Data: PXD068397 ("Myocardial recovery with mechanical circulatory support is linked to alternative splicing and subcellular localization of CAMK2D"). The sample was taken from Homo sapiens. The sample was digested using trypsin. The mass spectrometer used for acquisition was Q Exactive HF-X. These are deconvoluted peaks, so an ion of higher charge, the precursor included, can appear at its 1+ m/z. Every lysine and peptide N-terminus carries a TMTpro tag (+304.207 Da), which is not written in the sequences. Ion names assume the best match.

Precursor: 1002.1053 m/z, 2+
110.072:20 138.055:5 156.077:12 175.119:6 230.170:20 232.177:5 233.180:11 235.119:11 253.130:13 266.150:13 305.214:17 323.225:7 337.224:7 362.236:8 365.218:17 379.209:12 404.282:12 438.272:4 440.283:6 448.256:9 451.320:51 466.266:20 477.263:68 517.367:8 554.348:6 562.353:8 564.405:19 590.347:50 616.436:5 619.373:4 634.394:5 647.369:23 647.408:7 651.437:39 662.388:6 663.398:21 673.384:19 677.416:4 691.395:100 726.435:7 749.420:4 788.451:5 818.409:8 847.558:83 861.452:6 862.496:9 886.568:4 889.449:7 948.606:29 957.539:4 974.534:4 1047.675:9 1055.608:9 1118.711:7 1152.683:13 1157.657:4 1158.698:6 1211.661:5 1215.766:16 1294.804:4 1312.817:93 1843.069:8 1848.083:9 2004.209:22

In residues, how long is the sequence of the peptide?
Residues: 14.

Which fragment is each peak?
451.320 -> y1 +K, 564.405 -> y2 +L, 651.437 -> y3 +S, 847.558 -> y5 +PV, 948.606 -> y6 +T, 1047.675 -> y7 +V, 1118.711 -> y8 +A, 1215.766 -> y9 +P, 1312.817 -> y10 +P, 362.236 -> b1 +G, 477.263 -> b2 +D, 590.347 -> b3 +L, 691.395 -> b4 +T, 788.451 -> b5 +P, 1055.608 -> b8 +PAV, 1294.804 -> y10-H2O, 673.384 -> b4-H2O, 562.353 -> a3, 663.398 -> a4, 266.150 -> internal PPA, 365.218 -> internal PPAV, 466.266 -> internal PPAVT, 305.214 -> whole tag

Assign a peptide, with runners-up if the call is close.
GDLTPPAVTPVSLK
Estimated probability: 99%

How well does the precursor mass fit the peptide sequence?
Theoretical m/z 1002.1053; mass error 0.0 ppm.

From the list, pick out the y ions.
y1, y2, y3, y5, y6, y7, y8, y9 and y10.

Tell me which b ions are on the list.
b1, b2, b3, b4, b5 and b8.

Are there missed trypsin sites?
There are none.